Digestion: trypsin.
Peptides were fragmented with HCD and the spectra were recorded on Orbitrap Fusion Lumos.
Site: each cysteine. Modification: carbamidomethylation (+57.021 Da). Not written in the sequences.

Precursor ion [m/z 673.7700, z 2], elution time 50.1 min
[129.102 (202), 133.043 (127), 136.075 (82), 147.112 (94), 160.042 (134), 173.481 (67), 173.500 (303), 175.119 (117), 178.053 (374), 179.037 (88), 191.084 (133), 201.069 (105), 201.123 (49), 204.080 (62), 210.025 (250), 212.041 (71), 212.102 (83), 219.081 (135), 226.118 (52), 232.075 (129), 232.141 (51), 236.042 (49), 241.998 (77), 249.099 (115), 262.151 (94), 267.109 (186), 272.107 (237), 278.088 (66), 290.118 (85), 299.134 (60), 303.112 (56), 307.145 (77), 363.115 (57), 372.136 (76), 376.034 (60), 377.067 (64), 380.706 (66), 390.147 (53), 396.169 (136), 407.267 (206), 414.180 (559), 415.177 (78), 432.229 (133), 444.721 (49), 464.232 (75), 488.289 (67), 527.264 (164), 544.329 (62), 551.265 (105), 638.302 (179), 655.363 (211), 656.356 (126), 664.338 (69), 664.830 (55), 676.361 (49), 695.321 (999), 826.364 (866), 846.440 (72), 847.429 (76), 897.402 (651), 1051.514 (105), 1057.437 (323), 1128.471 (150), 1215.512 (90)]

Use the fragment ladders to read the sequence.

The 2+ precursor ion, m/z 673.7700, has neutral mass 1345.525 Da.

With water plus a proton (19.018) as the starting point, the y ladder from the C-terminus reads:
y1 175.119: +156.101 = R
y2 232.141: +57.022 = G
y4 464.232: +232.091 = a gap (could be M + T, in either order)
y5 551.265: +87.033 = S
y6 638.302: +87.037 = S
y7 695.321: +57.019 = G
y8 826.364: +131.043 = M
y9 897.402: +71.038 = A
y10 1057.437: +160.035 = C(+57.02)
y11 1128.471: +71.034 = A
y12 1215.512: +87.041 = S
From the last y ion to the whole peptide (MH+): 131.02 = M

Reading the b ions from the N-terminus, with a proton (1.007) as the start:
b2 219.081: +218.074 = a gap (could be A + M(+15.99), or M + S, in either order)
b3 290.118: +71.037 = A

These singly charged ions give only part of the sequence: MSACAMGSS[232.091]GR.

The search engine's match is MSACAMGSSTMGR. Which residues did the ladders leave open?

232.091 Da is TM, whose residues add up to 232.088.
Total: 1345.525 Da calculated, 1345.525 Da from the precursor.

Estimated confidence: 99%
Peak annotations:
y7	695.321
y8	826.364
y9	897.402
y10	1057.437
b3-H2O	272.107
y6	638.302
y11	1128.471
b2	219.081
a2	191.084
internal-AC	232.075
C(cam) immonium	133.043
y1	175.119
b2-H2O	201.069
y5	551.265
y12	1215.512
b3	290.118
y4	464.232
internal-AC-CO	204.080
internal-ACA	303.112
internal-SACA	390.147
y2	232.141